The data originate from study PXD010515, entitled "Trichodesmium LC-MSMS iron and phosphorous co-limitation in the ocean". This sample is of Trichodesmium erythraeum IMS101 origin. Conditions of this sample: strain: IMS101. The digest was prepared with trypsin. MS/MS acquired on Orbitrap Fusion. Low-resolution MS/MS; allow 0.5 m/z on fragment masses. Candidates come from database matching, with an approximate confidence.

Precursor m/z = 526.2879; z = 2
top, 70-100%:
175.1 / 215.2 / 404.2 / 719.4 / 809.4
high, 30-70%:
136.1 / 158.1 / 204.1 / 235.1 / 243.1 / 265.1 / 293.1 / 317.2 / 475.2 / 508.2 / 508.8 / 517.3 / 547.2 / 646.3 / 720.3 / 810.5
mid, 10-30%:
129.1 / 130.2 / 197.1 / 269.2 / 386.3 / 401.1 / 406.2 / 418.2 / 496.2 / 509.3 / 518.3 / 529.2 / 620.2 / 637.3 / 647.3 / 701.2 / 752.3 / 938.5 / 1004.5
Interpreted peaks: 204.1 y(2) | 317.2 y(3) | 404.2 y(4) | 646.3 y(6) | 809.4 y(7) | 938.5 y(8) | 243.1 b(2) | 406.2 b(3) | 129.1 y(1)-H2O | 386.3 y(4)-H2O | 215.2 a(2) | 136.1 imm. Y | 810.5 y(7) isotope
Sequence: LEYEISIGK - 99%
PTMs: none; Error: +1.4 ppm; Bond coverage: 6 of 8; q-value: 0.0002; Protein match: Pheophorbide a oxygenase (Tery_3793, Q10Y35); Taxon: Trichodesmium erythraeum